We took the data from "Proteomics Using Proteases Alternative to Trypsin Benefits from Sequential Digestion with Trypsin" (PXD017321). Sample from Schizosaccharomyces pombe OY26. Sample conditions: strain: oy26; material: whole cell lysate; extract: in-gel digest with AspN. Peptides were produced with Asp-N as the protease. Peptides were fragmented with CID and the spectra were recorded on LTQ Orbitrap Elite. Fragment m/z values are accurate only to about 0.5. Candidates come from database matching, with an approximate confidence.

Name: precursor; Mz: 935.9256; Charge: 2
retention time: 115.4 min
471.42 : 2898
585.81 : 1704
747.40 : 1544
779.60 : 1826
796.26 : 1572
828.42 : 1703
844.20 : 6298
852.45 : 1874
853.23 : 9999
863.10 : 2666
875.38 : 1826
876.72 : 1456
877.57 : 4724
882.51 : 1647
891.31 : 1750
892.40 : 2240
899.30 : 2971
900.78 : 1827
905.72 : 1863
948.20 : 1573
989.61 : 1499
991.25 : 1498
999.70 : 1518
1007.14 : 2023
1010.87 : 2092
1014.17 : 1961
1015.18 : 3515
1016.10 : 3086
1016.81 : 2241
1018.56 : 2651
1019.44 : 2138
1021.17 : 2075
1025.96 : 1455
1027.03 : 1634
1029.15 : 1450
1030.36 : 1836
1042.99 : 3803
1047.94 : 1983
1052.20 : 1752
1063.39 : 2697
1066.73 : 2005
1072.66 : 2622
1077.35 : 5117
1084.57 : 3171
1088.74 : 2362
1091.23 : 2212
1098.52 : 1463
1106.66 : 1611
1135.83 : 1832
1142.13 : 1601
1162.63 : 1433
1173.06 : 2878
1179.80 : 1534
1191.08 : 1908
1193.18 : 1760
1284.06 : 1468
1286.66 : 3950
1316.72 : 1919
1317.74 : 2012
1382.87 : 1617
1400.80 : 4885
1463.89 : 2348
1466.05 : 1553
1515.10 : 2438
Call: DQIGMFC[Carbamidomethyl]YTGLNPQQV
Certainty: probable
Alternatives: none
Mods: carbamidomethylation on C7; Intensity explained: 12%; From protein: Aspartate aminotransferase, mitochondrial (SPBC725.01, O94320); Protein positions: 382-397; Observed mass: 1869.837 Da
Fragment annotation:
471.42 : 2898 <y4>
585.81 : 1704 <?>
747.40 : 1544 <?>
779.60 : 1826 <?>
796.26 : 1572 <?>
828.42 : 1703 <?>
844.20 : 6298 <?>
852.45 : 1874 <b7>
853.23 : 9999 <?>
863.10 : 2666 <?>
875.38 : 1826 <?>
876.72 : 1456 <?>
877.57 : 4724 <?>
882.51 : 1647 <?>
891.31 : 1750 <?>
892.40 : 2240 <?>
899.30 : 2971 <?>
900.78 : 1827 <?>
905.72 : 1863 <?>
948.20 : 1573 <?>
989.61 : 1499 <?>
991.25 : 1498 <?>
999.70 : 1518 <?>
1007.14 : 2023 <?>
1010.87 : 2092 <?>
1014.17 : 1961 <?>
1015.18 : 3515 <?>
1016.10 : 3086 <?>
1016.81 : 2241 <?>
1018.56 : 2651 <?>
1019.44 : 2138 <?>
1021.17 : 2075 <?>
1025.96 : 1455 <?>
1027.03 : 1634 <?>
1029.15 : 1450 <?>
1030.36 : 1836 <?>
1042.99 : 3803 <?>
1047.94 : 1983 <?>
1052.20 : 1752 <?>
1063.39 : 2697 <?>
1066.73 : 2005 <?>
1072.66 : 2622 <?>
1077.35 : 5117 <?>
1084.57 : 3171 <?>
1088.74 : 2362 <?>
1091.23 : 2212 <?>
1098.52 : 1463 <b9-H2O>
1106.66 : 1611 <?>
1135.83 : 1832 <?>
1142.13 : 1601 <?>
1162.63 : 1433 <y10-NH3>
1173.06 : 2878 <?>
1179.80 : 1534 <y10>
1191.08 : 1908 <?>
1193.18 : 1760 <?>
1284.06 : 1468 <?>
1286.66 : 3950 <b11>
1316.72 : 1919 <?>
1317.74 : 2012 <?>
1382.87 : 1617 <?>
1400.80 : 4885 <b12>
1463.89 : 2348 <?>
1466.05 : 1553 <?>
1515.10 : 2438 <?>